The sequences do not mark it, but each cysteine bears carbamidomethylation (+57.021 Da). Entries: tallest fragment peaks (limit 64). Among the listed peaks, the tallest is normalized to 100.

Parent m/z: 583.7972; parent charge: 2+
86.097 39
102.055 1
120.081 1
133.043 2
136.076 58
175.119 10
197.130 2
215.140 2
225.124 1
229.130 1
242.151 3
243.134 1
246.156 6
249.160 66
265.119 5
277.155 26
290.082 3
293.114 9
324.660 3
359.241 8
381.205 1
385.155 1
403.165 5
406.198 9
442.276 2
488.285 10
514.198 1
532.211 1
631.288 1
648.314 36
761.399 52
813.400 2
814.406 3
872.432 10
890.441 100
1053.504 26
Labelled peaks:
175.119: y1 +R
246.156: y2 +A
359.241: y3 +I
488.285: y4 +E
648.314: y5 +C
324.660: y5(2+)
761.399: y6 +L
381.205: y6(2+)
890.441: y7 +E
1053.504: y8 +Y
277.155: b2 +LY
406.198: b3 +E
229.130: y2-17
631.288: y5-17
872.432: y7-18
249.160: a2
215.140: int(EL-28)
225.124: int(EL-18)
243.134: int(EL)
265.119: int(YE-28)
290.082: int(CE)
293.114: int(YE)
385.155: int(ELC-18)
403.165: int(ELC)
532.211: int(ELCE)
86.097: immonium L/I
102.055: immonium E
133.043: immonium C(cam)
136.076: immonium Y
Candidate sequences:
#1 LYELCEIAR (prob. 99%)
Mods: only the fixed ones; Monoisotopic mass: 1165.5801 Da; Precursor error: -0.3 ppm; Cleavages seen: 8 of 8; Observed mass: 1165.580 Da; Order not shown by the fragments: none

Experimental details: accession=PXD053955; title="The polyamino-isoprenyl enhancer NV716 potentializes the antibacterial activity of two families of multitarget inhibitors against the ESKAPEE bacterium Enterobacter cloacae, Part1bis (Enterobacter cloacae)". Taxonomy: Enterobacter cloacae. Experimental condition: strain: ATCC 23355; material: cell lysate; extract: streptavidin enrichment of click-labelled proteins. Proteins were proteolysed with trypsin. Instrument for these spectra: Q Exactive Plus. Charge deconvolution was applied to those fragments whose charge was readable.